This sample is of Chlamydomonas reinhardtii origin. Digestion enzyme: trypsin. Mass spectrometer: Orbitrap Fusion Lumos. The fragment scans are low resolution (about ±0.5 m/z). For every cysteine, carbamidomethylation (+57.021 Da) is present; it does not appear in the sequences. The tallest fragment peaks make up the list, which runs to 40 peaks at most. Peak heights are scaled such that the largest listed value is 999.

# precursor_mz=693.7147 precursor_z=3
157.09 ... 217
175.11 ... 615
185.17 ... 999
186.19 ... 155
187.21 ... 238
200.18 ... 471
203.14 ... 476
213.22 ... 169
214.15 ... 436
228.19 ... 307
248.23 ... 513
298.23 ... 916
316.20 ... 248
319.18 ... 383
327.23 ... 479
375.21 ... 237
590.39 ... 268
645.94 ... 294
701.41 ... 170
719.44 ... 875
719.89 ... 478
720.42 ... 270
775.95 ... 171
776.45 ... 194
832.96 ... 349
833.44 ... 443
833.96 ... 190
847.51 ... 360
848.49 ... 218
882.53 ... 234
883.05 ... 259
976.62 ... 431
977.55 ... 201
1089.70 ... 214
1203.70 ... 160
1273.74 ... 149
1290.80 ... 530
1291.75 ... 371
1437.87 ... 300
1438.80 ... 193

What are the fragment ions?
175.11 = a2, 185.17 = b2-18, 203.14 = b2, 248.23 = y2, 298.23 = b3-18, 316.20 = b3, 319.18 = y3, 590.39 = y6, 645.94 = y12(2+), 701.41 = y7-18, 719.44 = y7, 775.95 = y14(2+), 833.44 = y15(2+), 847.51 = y8, 848.49 = y8 iso1, 882.53 = y16(2+), 976.62 = y9, 977.55 = y9 iso1, 1089.70 = y10, 1203.70 = y11, 1273.74 = y12-17, 1290.80 = y12, 1291.75 = y12 iso1, 1437.87 = y13, 1438.80 = y13 iso1

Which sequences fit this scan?
TTLVNLFSNLEKESALATK [99%]

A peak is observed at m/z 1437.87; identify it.
m/z 1437.87 is y13: the last 13 residues (FSNLEKESALATK), charge 1+.

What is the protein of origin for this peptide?
Small ribosomal subunit protein uS3c (rps3, Q08365), residues 43 to 61.